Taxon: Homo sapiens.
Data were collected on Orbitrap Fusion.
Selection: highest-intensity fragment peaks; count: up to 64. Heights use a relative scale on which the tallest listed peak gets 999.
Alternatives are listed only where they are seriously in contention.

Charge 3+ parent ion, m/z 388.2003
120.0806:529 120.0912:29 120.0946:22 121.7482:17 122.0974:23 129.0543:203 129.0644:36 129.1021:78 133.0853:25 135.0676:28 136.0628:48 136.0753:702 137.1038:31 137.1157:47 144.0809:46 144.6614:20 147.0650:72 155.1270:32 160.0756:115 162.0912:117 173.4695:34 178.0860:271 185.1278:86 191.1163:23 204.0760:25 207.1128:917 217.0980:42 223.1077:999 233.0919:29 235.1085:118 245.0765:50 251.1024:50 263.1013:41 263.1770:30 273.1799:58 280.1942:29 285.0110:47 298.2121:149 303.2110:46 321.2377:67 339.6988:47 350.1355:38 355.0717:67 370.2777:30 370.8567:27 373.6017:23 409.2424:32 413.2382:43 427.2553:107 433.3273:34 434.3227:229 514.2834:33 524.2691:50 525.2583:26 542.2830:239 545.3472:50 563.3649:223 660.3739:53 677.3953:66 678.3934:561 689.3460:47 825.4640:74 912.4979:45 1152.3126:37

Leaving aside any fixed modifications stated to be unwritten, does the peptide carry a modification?
Yep: a heavy SILAC label on R8 and a heavy SILAC label on K9.

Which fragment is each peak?
120.08: F immonium
136.08: Y immonium
137.12: y1-H2O
155.13: y1
207.11: SF-CO internal
217.10: SF-H2O internal
223.11: a2
233.09: b2-H2O
235.11: SF internal
245.08: DE internal
251.10: b2
263.10: FD internal
273.18: y4-H2O++
321.24: y2
339.70: y5++
350.14: SFD internal
409.24: EIR[Label:13C(6)15N(4)] internal
413.24: y6++
434.32: y3
524.27: DEIR[Label:13C(6)15N(4)] internal
545.35: y4-H2O
563.36: y4
660.37: y5-H2O
678.39: y5
825.46: y6
912.50: y7

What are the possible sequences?
  SYSFDEIR[Label:13C(6)15N(4)]K[Label:13C(6)15N(2)] (confidence 0.99)

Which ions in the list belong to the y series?
y1, y2, y3, y4, y5, y6 and y7.

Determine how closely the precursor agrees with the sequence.
Theory gives m/z 388.2001; the error is then +0.5 ppm.

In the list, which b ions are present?
b2.

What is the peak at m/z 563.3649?
The ion y4 gives the peak at m/z 563.3649; it corresponds to the last 4 residues (EIRK), charge 1+.